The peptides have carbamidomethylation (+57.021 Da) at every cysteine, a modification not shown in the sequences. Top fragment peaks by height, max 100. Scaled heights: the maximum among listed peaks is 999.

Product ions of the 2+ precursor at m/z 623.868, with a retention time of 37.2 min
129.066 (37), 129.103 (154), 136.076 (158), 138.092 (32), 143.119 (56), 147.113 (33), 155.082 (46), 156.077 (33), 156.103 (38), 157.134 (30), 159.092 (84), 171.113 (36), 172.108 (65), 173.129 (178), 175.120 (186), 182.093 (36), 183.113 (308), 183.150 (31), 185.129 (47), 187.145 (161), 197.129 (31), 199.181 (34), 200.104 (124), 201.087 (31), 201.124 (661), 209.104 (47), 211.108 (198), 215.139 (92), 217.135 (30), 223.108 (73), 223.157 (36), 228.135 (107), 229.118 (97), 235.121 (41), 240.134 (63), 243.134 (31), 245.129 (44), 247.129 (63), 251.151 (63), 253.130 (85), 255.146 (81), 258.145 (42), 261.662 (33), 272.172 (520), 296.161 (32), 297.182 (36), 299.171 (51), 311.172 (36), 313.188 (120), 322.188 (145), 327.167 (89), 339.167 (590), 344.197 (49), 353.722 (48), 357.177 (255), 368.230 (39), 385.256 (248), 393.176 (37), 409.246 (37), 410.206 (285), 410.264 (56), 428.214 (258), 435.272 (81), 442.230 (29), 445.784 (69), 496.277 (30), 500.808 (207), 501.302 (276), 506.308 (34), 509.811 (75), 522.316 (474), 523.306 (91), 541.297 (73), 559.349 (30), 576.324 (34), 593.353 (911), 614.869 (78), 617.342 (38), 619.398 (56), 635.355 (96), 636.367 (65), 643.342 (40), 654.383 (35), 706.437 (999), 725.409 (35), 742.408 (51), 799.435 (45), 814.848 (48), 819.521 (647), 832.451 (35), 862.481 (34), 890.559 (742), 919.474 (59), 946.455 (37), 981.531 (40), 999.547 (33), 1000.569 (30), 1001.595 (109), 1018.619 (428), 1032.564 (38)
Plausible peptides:
1. EVQALLAHLPR | 0.99
Modified residues: none; Cleavages seen: 10 of 10; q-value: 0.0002; Protein: Phosphatidylinositol 4-phosphate 5-kinase-like protein 1 (PIP5KL1, Q5T9C9); Order not fixed by the main ion series: none
Assignments: 157.134 internal-AL-CO; 172.108 internal-QA-CO; 175.120 y1; 185.129 internal-AL; 200.104 internal-QA; 201.124 a2; 209.104 internal-AH; 211.108 b2-H2O; 223.157 internal-HL-CO; 228.135 internal-VQ; 229.118 b2; 251.151 internal-HL; 255.146 y2-NH3; 272.172 y2; 297.182 y5++; 299.171 internal-VQA; 313.188 internal-QAL; 322.188 internal-LAH; 339.167 b3-H2O; 353.722 y6++; 357.177 b3; 368.230 y3-NH3; 385.256 y3; 410.206 b4-H2O; 410.264 y7++; 428.214 b4; 435.272 internal-LLAH; 445.784 y8++; 501.302 y9-NH3++; 509.811 y9++; 522.316 y4; 541.297 b5; 559.349 y10++; 576.324 y5-NH3; 593.353 y5; 614.869 precursor-H2O++; 636.367 b6-H2O; 654.383 b6; 706.437 y6; 819.521 y7; 862.481 b8; 890.559 y8; 1001.595 y9-NH3; 1018.619 y9

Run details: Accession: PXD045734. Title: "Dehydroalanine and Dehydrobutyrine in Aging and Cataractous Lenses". organism=Homo sapiens. Experimental condition: material: lens fiber cells; extract: urea-insoluble fraction. Proteolytic enzyme: trypsin. Instrument and fragmentation method: Q Exactive, HCD.